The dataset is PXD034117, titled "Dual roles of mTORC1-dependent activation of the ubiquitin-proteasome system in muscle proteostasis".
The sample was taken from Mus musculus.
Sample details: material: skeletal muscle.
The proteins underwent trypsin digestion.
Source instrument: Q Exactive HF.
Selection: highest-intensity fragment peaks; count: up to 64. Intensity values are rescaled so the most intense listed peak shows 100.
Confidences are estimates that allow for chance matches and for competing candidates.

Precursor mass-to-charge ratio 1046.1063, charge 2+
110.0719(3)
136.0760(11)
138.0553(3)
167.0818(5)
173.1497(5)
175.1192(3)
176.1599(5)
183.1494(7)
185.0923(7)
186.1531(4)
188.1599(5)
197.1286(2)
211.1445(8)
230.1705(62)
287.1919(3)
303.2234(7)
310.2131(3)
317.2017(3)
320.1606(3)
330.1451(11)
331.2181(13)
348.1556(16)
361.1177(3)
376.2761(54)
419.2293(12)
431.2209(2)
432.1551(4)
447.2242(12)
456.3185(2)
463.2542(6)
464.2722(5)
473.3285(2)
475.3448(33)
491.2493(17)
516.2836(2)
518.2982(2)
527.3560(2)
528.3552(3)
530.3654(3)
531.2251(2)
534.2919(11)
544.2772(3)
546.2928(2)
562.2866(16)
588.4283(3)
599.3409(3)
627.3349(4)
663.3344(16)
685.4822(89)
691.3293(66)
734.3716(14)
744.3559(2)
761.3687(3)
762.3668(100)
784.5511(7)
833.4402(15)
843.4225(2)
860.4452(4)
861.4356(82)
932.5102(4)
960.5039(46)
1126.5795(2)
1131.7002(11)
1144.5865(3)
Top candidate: [+229.1629]-TC[+57.0215]AEAVVPSYVPIVK[+229.1629] (confidence 0.99)
Calculated monoisotopic mass: 2090.1851 Da | Precursor mass error: +6.2 ppm | Share of listed intensity explained: 89% | Organism: Mus musculus | Measured neutral mass: 2090.198 Da | Order not shown by the fragments: P8-S9
Assigned peaks:
* 136.0760 = imm Y
* 167.0818 = internal PS-H2O
* 183.1494 = internal PI-CO
* 185.0923 = internal PS
* 197.1286 = internal VP
* 211.1445 = internal PI
* 230.1705 = intact tag
* 303.2234 = a1
* 310.2131 = internal VPI
* 330.1451 = internal PSY-H2O
* 331.2181 = b1
* 348.1556 = internal PSY
* 361.1177 = internal C[+57.0215]AE
* 376.2761 = y1
* 432.1551 = internal C[+57.0215]AEA
* 447.2242 = internal VPSY
* 463.2542 = a2
* 475.3448 = y2
* 491.2493 = b2
* 534.2919 = a3
* 544.2772 = b3-H2O
* 562.2866 = b3
* 588.4283 = y3
* 663.3344 = a4
* 685.4822 = y4
* 691.3293 = b4
* 734.3716 = a5
* 744.3559 = b5-H2O
* 762.3668 = b5
* 784.5511 = y5
* 833.4402 = a6
* 843.4225 = b6-H2O
* 861.4356 = b6
* 932.5102 = a7
* 960.5039 = b7
* 1126.5795 = b9-H2O
* 1131.7002 = y8
* 1144.5865 = b9